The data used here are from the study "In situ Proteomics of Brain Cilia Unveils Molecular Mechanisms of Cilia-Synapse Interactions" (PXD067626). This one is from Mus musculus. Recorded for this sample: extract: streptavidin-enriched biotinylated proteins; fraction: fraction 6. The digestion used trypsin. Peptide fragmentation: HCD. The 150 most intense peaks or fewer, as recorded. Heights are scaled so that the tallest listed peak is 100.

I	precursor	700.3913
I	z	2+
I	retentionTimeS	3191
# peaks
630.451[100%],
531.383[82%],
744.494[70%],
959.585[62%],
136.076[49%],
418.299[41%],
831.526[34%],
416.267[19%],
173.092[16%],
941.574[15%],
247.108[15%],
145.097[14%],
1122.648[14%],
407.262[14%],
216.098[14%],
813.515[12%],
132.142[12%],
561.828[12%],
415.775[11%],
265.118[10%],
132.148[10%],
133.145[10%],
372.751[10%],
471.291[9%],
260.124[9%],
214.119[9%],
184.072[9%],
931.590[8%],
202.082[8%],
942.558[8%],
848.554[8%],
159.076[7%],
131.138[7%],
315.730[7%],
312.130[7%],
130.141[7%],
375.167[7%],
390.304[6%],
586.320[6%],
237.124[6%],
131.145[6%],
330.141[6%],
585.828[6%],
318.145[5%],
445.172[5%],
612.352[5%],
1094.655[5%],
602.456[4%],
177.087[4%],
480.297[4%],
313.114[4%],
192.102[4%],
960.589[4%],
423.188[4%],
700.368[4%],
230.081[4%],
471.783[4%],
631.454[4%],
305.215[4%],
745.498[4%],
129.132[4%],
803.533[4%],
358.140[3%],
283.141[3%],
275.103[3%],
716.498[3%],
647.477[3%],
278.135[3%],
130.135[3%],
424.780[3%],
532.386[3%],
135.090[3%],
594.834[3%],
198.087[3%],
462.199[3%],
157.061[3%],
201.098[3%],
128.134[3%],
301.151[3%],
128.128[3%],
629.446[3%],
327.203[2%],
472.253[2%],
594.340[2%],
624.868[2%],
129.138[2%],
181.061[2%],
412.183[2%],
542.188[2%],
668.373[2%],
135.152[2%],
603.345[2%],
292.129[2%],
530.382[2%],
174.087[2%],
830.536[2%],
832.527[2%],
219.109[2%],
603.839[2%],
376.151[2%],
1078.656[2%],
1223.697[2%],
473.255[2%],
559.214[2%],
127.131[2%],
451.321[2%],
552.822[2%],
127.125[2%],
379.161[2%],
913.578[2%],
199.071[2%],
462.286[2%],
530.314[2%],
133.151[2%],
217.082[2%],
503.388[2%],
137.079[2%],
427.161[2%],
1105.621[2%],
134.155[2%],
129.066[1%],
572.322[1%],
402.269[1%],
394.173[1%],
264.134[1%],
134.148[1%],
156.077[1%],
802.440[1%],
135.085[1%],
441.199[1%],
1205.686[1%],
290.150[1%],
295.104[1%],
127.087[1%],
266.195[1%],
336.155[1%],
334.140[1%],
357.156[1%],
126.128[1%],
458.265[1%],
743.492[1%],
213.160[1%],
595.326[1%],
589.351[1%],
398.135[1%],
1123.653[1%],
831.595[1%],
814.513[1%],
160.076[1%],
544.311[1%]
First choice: [TMTpro]-ILVNSQYTAS, probability 99%
Elemental formula: C56[13C]7H103N13[15N]2O20 | Calculated mass: 1398.7679 Da | Precursor error: +0.1 ppm | Matched intensity: 76% | Neutral mass: 1398.768 Da | Termini: one end was not made by the enzyme
Peak annotations:
630.451,b3+
531.383,b2+
744.494,b4+
959.585,b6+
136.076,immonium Y
418.299,b1+
831.526,b5+
173.092,internal TA
941.574,b6-H2O+
247.108,internal YT-H2O
145.097,internal TA-CO
1122.648,b7+
216.098,internal SQ
813.515,b5-H2O+
132.142,reporter
265.118,internal YT
132.148,reporter
133.145,reporter
260.124,y3-H2O+
214.119,internal VN
184.072,internal NS-H2O
931.590,a6+
202.082,internal NS
942.558,b6-NH3+
159.076,y2-H2O+
131.138,reporter
312.130,internal NSQ-H2O
130.141,reporter
390.304,a1+
237.124,internal YT-CO
131.145,reporter
330.141,internal NSQ
318.145,internal YTA-H2O
1094.655,a7+
602.456,a3+
177.087,y2+
960.589,b6+ isotope
423.188,y4-H2O+
631.454,b3+ isotope
305.215,whole tag
745.498,b4+ isotope
129.132,reporter
803.533,a5+
283.141,internal VNS-H2O
716.498,a4+
278.135,y3+
130.135,reporter
532.386,b2+ isotope
198.087,internal SQ-H2O
128.134,reporter
301.151,internal VNS
128.128,reporter
327.203,internal LVN
129.138,reporter
135.152,reporter
292.129,internal QY
174.087,internal NS-CO
832.527,b5+ isotope
1223.697,b8+
127.131,reporter
127.125,reporter
379.161,internal SQY
133.151,reporter
503.388,a2+
137.079,immonium Y isotope
1105.621,b7-NH3+
134.155,reporter
264.134,internal QY-CO
134.148,reporter
441.199,y4+
1205.686,b8-H2O+
336.155,internal YTA
126.128,reporter
213.160,internal LV
1123.653,b7+ isotope
814.513,b5-H2O+ isotope